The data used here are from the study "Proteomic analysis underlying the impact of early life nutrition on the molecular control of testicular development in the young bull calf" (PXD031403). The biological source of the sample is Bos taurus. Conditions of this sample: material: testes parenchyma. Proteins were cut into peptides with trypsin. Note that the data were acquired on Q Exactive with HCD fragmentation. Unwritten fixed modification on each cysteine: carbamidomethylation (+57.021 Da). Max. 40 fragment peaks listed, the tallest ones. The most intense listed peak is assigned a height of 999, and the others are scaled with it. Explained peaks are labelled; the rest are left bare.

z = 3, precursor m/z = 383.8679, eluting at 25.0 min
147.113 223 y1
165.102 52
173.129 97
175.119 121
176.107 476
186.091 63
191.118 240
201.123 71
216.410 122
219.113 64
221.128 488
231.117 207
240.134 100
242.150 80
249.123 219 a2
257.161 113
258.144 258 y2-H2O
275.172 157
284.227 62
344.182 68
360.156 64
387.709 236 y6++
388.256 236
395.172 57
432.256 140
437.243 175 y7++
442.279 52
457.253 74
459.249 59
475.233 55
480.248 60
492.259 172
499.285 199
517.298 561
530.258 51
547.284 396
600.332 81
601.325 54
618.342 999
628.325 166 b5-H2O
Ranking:
1. EFVNRVEEK, probability 0.90
Calculated mass: 1148.5826 Da; Precursor mass error: -0.6 ppm; Explained intensity: 18%; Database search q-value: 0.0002; From protein: choline-phosphate cytidylyltransferase (PCYT1B, A0AAA9SPG8); Protein positions: 262-270; Residues whose order the peaks leave open: E1-F2, N4-E8